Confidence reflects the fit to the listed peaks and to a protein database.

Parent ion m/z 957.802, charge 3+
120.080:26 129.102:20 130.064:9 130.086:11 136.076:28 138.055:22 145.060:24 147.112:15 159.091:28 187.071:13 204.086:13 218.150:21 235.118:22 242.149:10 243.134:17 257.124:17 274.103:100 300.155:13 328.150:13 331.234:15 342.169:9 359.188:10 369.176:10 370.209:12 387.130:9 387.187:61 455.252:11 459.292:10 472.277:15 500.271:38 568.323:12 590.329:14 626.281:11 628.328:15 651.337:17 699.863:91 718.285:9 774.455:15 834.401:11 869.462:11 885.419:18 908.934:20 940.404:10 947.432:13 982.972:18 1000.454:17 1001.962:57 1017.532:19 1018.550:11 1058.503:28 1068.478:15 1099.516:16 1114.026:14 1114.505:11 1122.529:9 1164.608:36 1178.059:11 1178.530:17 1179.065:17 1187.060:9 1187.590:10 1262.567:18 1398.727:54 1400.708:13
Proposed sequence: SGELLQQIGESDTDPHFQDALMQLAK
Certainty: 0.99
Formula: C123H195N33O44S | Bond coverage: 18 of 25 | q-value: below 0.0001 | From protein: Talin-1 (TLN1, Q9Y490) | Observed mass: 2870.384 Da | Specificity: one end was not made by the enzyme | Order not shown by the fragments: S1-G2, G9-E10, S11-D14, Q18-D19, A20-L21
Matched peaks: [(120.080, "immonium F"), (129.102, "y_1-H2O"), (130.086, "y_1-NH3"), (145.060, "b_2"), (147.112, "y_1"), (187.071, "internal GE"), (218.150, "y_2"), (235.118, "internal PH"), (242.149, "internal LQ"), (243.134, "internal EL"), (257.124, "internal QQ"), (274.103, "b_3"), (300.155, "internal GEL"), (331.234, "y_3"), (369.176, "b_4-H2O"), (370.209, "internal LQQ"), (387.187, "b_4"), (459.292, "y_4"), (472.277, "a_5"), (500.271, "b_5"), (590.329, "y_5"), (628.328, "b_6"), (651.337, "y_11^2"), (699.863, "y_12^2"), (774.455, "y_7"), (908.934, "y_16^2"), (1001.962, "y_18^2"), (1017.532, "y_9"), (1058.503, "y_19^2"), (1114.026, "y_20-NH3^2"), (1122.529, "y_20^2"), (1164.608, "y_10"), (1178.059, "y_21-NH3^2"), (1262.567, "b_23-NH3^2"), (1398.727, "y_12")]

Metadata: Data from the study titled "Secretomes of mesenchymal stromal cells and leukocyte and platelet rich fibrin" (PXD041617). Sample species: Homo sapiens. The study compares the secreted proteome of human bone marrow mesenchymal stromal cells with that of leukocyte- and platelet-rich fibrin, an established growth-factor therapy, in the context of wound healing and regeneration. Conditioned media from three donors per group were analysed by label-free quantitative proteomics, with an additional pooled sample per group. The sample: material: L-PRF conditioned medium; extract: conditioned medium, 3 kDa ultrafiltration. The protease used was trypsin. How were the spectra acquired? On LTQ Orbitrap Elite, using HCD.